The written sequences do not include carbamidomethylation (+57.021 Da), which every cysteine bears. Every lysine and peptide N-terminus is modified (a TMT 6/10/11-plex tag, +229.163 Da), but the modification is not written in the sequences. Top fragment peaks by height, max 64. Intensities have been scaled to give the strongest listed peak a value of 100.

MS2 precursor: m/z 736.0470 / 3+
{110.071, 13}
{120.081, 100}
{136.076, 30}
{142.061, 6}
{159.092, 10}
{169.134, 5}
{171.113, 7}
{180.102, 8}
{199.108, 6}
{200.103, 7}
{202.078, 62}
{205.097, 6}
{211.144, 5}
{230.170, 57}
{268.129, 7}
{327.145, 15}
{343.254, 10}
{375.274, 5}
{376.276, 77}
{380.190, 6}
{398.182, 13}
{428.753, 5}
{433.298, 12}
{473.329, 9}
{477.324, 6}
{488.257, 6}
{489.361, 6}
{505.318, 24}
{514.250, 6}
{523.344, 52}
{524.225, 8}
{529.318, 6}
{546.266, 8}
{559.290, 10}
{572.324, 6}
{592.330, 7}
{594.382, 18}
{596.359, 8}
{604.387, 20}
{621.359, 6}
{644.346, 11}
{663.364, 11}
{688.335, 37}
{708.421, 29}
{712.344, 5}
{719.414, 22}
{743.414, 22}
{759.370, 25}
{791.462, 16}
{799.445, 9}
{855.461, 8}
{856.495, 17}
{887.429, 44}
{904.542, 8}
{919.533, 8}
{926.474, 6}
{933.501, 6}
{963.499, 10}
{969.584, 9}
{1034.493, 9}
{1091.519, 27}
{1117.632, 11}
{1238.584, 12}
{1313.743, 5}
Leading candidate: EEAEAQFGFLM(ox)NAFK
P(correct): 99%
Close rivals: none in contention
Mods: oxidation on M11
Molecular formula: C95[13C]8H154N20[15N]2O29S
Calculated monoisotopic mass: 2205.1182 Da
Intensity explained: 52%
Cleavages seen: 13 of 14
Precursor neutral mass: 2205.119 Da
Stretches of unproven order: E1-E2
Peak labels:
  120.081 F immonium
  200.103 internal AQ
  205.097 internal FG
  230.170 whole tag
  376.276 y1
  488.257 b2
  523.344 y2
  559.290 b3
  594.382 y3
  688.335 b4
  708.421 y4
  759.370 b5
  791.462 y5-64
  855.461 y5
  887.429 b6
  904.542 y6-64
  1034.493 b7
  1091.519 b8
  1238.584 b9

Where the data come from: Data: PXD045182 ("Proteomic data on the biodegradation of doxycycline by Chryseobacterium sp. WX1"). The sample under study is from Chryseobacterium sp. P567. Experimental condition: strain: WX1; material: cells; time: 24 h; medium: doxycycline degradation medium. The protease here was trypsin. Mass spectrometer: Orbitrap Exploris 480. Fragmentation method: HCD.